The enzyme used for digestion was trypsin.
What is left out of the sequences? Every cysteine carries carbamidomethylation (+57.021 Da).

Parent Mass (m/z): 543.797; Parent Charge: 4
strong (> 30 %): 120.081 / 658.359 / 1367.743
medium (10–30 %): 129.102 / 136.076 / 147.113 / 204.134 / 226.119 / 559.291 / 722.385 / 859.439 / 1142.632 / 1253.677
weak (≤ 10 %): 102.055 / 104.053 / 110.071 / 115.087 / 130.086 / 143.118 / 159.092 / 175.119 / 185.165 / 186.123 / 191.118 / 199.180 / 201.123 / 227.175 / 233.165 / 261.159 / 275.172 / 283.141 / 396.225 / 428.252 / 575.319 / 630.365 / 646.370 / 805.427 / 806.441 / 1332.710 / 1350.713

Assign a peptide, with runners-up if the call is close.
KGELMVFPQGLLHFQATAGK
Est. probability: 0.99

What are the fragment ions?
147.113 y1 +K
204.134 y2 +G
275.172 y3 +A
575.319 y6 +QAT
722.385 y7 +F
859.439 y8 +H
1142.632 y11 +GLL
1367.743 y13 +PQ
186.123 b2 +KG
428.252 b4 +EL
559.291 b5 +M
658.359 b6 +V
805.427 b7 +F
129.102 y1-H2O
130.086 y1-NH3
1350.713 y13-NH3
630.365 a6
199.180 LL-CO internal
226.119 PQ internal
227.175 LL internal
283.141 PQG internal
396.225 PQGL internal
646.370 PQGLLH internal
102.055 imm. E
104.053 imm. M
110.071 imm. H
120.081 imm. F